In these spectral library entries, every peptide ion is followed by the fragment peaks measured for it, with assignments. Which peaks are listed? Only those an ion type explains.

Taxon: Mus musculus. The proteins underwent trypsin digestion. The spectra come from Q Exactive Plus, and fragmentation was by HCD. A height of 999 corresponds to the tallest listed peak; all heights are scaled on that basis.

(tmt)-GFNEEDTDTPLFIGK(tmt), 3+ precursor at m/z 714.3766
102.055   106 <immonium E>
120.081   257 <immonium F>
183.149   415 <int(PL-CO)>
189.086   46 <int(DT-CO)>
199.071   99 <int(DT-H2O)>
199.107   31 <int(TP)>
211.144   325 <int(PL)>
217.081   147 <int(DT)>
227.066   36 <int(ED-H2O)>
230.170   530 <tag ion>
245.076   35 <int(ED)>
287.191   68 <b1>
358.211   92 <int(PLF)>
376.275   309 <y1>
406.264   42 <a2>
433.296   999 <y2>
434.259   100 <b2>
546.380   439 <y3>
548.302   149 <b3>
649.349   47 <a4>
677.344   199 <b4>
693.448   319 <y4>
778.390   34 <a5>
806.385   151 <b5>
806.530   56 <y5>
903.583   113 <y6>
921.412   244 <b6>
1022.460   41 <b7>
1137.486   173 <b8>
1220.523   89 <b9-H2O>
1238.534   77 <b9>
Match probability: 99%

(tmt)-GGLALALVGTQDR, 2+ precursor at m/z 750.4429
101.071   53 <immonium Q>
112.087   58 <immonium R-NH3>
158.092   85 <y1-NH3>
175.118   565 <y1>
230.169   999 <tag ion>
287.190   65 <b1>
344.212   121 <b2>
429.301   91 <a3>
457.296   172 <b3>
528.333   259 <b4>
576.270   57 <y5>
641.415   212 <b5>
712.453   308 <b6>
741.929   66 <parent-NH3++>
825.536   151 <b7>
859.459   71 <y8>
924.604   66 <b8>
972.543   53 <y9>
1043.581   76 <y10>
1325.752   45 <b12>
Match probability: 90%

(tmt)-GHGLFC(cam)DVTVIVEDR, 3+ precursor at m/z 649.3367
110.071   225 <immonium H>
120.081   999 <immonium F>
133.043   252 <immonium C(cam)>
158.092   146 <y1-NH3>
173.128   194 <int(VT-CO)>
175.118   823 <y1>
185.164   143 <int(VI-CO)>
201.123   208 <int(VT)>
212.628   270 <b2++>
213.159   138 <int(VI)>
230.170   316 <tag ion>
241.139   568 <b3++>
273.118   123 <y2-NH3>
276.064   274 <int(C(cam)D)>
287.191   112 <b1>
290.145   372 <y2>
297.681   463 <b4++>
308.105   73 <int(FC(cam))>
314.206   81 <int(TVI)>
371.215   203 <b5++>
396.254   140 <a2>
402.160   56 <y3-NH3>
419.187   108 <y3>
423.132   169 <int(FC(cam)D)>
424.249   255 <b2>
451.230   123 <b6++>
481.271   897 <b3>
508.743   807 <b7++>
518.256   278 <y4>
566.359   308 <a4>
594.354   734 <b4>
599.796   157 <b9-H2O++>
631.339   440 <y5>
713.427   121 <a5>
730.407   278 <y6>
741.422   274 <b5>
831.454   518 <y7>
930.523   142 <y8>
1016.479   142 <b7>
1045.550   110 <y9>
1205.577   68 <y10>
Match probability: 99%